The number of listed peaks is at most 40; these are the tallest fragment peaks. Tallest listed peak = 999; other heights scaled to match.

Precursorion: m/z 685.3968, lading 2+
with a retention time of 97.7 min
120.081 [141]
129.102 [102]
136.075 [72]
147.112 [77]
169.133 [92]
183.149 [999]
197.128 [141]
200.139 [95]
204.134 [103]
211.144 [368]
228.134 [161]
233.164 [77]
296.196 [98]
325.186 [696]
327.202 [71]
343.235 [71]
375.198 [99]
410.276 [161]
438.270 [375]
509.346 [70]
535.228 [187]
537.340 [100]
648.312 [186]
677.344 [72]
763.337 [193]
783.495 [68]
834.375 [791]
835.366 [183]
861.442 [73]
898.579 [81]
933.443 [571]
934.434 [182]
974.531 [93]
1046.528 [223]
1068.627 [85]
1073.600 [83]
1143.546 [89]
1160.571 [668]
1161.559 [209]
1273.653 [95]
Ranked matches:
1. STIDGLILDVPVK [probable]
Monoisotopic mass: 1368.7864 Da
Precursor mass error: -5.4 ppm
Matched intensity: 6%
Bond coverage: 4 of 12
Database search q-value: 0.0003
Residues whose order the peaks leave open: S1-I3, D4-L6, I7-V10, P11-V12
Labelled peaks: 147.112 y1 +K | 343.235 y3 +PV | 783.495 y7 | 1068.627 y10 +DGL | 129.102 y1-H2O | 327.202 y6-NH3(2+)

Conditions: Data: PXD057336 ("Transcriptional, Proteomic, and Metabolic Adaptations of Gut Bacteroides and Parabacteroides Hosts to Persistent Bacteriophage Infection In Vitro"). Pellets and lyophilized supernatants were lysed in SDS/TEAB, reduced with DTT, alkylated with IAA and trypsin-digested on S-Trap columns. 1D nanoLC-MS/MS ran on a 75 cm C18 column with a 140 min gradient on an Orbitrap Exploris 480, top-15 DDA. Proteins were cut into peptides with trypsin. Spectra from Orbitrap Exploris 480, fragmentation method HCD.